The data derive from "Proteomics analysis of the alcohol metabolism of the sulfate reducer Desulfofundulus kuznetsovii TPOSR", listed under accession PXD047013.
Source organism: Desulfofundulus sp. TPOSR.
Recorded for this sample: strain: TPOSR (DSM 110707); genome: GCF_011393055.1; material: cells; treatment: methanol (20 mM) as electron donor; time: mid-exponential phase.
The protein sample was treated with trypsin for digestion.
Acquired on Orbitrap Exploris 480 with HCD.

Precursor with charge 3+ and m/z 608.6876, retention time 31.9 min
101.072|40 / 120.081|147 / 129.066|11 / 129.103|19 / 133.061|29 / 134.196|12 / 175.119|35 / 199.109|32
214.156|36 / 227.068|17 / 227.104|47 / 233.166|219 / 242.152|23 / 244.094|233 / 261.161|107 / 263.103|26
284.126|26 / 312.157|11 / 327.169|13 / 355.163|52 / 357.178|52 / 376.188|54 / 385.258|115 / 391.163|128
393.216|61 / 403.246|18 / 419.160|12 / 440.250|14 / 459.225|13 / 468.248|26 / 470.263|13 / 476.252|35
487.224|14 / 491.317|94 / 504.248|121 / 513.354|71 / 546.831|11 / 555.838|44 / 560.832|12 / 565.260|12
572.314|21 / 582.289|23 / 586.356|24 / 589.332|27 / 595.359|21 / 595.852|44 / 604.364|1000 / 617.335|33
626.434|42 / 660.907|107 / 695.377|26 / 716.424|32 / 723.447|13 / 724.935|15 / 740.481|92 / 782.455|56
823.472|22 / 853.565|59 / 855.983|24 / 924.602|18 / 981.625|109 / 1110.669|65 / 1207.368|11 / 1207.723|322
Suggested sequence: IFDQIPEGALNIKPIR - 0.99
Elemental formula: C84H138N22O23
Monoisotopic mass: 1823.0305 Da
Mass error: +5.7 ppm
Bond coverage: 14 of 15
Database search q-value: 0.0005
Protein match: sulfate adenylyltransferase (SAMN02745219_03055, A0A1M6L4S9)
Residues: 316-331
Measured neutral mass: 1823.041 Da
Residues the ladder does not order: P14-I15
Fragment ions: y1 = 175.119, y3 = 385.258, y4 = 513.354, y5 = 626.434, y6 = 740.481, y7 = 853.565, y8 = 924.602, y9 = 981.625, y9^2 = 491.317, y10 = 1110.669, y10^2 = 555.838, y11 = 1207.723, y11^2 = 604.364, y12^2 = 660.907, y13^2 = 724.935, y14^2 = 782.455, y15^2 = 855.983, b2 = 261.161, b3 = 376.188, b4 = 504.248, b5 = 617.335, y10-H2O^2 = 546.831, y11-H2O^2 = 595.359, y11-NH3^2 = 595.852, y13-NH3^2 = 716.424, b4-NH3 = 487.224, a2 = 233.166, a4 = 476.252, internal GA = 129.066, internal PE-CO = 199.109, internal QI-CO = 214.156, internal PE = 227.104, internal QI = 242.152, internal DQ = 244.094, internal FD = 263.103, internal PEG = 284.126, internal PEGA = 355.163, internal DQI = 357.178, internal FDQ = 391.163, internal QIPE = 468.248, internal PEGALN = 582.289, imm(Q) = 101.072, imm(F) = 120.081